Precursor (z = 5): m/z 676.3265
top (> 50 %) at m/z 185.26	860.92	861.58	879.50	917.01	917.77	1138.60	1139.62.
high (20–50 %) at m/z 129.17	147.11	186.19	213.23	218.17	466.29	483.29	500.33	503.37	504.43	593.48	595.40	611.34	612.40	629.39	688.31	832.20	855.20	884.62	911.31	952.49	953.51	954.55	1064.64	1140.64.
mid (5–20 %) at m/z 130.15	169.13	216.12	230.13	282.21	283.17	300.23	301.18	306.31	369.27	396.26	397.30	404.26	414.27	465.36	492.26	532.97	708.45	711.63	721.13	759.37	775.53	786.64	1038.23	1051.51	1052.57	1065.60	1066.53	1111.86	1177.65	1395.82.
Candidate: QTAISQPASGNTFSHHSMVSMLGKGFGDVGEAK at M+1 (prob. 85%)
Monoisotopic mass: 3375.5976 Da; Explained intensity: 44%; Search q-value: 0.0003; Protein's organism: Homo sapiens; Precursor neutral mass: 3376.596 Da (M+1 peak)
Ions assigned: 129.17: y_1-H2O+; 147.11: y_1+; 218.17: y_2+; 230.13: b_2+; 283.17: b_3-H2O+; 301.18: b_3+; 396.26: b_4-H2O+; 397.30: b_4-NH3+; 404.26: y_4+; 414.27: b_4+; 483.29: b_5-H2O+; 503.37: y_5+; 532.97: y_11++; 611.34: b_6-H2O+; 629.39: b_6+; 708.45: b_7-H2O+; 860.92: y_25+++; 879.50: y_9+; 884.62: b_9+ or y_26+++; 1064.64: y_11+; 1065.60: y_11+ iso1; 1138.60: b_12-H2O+; 1139.62: b_12-H2O+ iso1; 1177.65: y_12+; 1395.82: y_14+

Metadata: Source organism: Homo sapiens. Sample conditions: strain: HEK293T; material: cells; extract: GFP-Trap immunoprecipitate, on-bead tryptic digest. Protease for the digest: trypsin. Fragment spectra were generated by HCD and measured on Orbitrap Fusion. Fragment m/z values are accurate only to about 0.5.